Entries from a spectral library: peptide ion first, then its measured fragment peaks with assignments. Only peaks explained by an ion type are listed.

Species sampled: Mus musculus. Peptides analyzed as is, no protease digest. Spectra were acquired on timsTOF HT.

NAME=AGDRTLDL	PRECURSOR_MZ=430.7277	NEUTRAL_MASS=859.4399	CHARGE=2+
#peak_mz	relative abundance	assignment
229.120	11	y2-H2O
501.242	23	b5
586.327	35	a6
614.326	10	b6
617.364	15	y5
729.358	100	b7
P(correct): 95%

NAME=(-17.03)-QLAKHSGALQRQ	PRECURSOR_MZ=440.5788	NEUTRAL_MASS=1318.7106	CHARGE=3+
#peak_mz	relative abundance	assignment
272.663	6	y4 2+
281.160	10	b5 2+
286.147	17	y2-NH3
303.177	15	y2
344.182	27	b7-H2O 2+
353.186	13	b7 2+
388.706	12	b8 2+
414.210	9	y3-NH3
431.239	91	y3
448.738	29	y8 2+
512.785	7	y9 2+
539.300	7	y10-H2O 2+
543.302	32	b5-H2O
544.325	100	y4
548.307	16	y10 2+
561.312	17	b5
596.332	8	y11-NH3 2+
615.357	36	y5
655.349	8	y6-NH3
672.381	84	y6
742.390	6	y7-NH3
759.409	51	y7
776.407	29	b8
896.470	7	y8
P(correct): 99%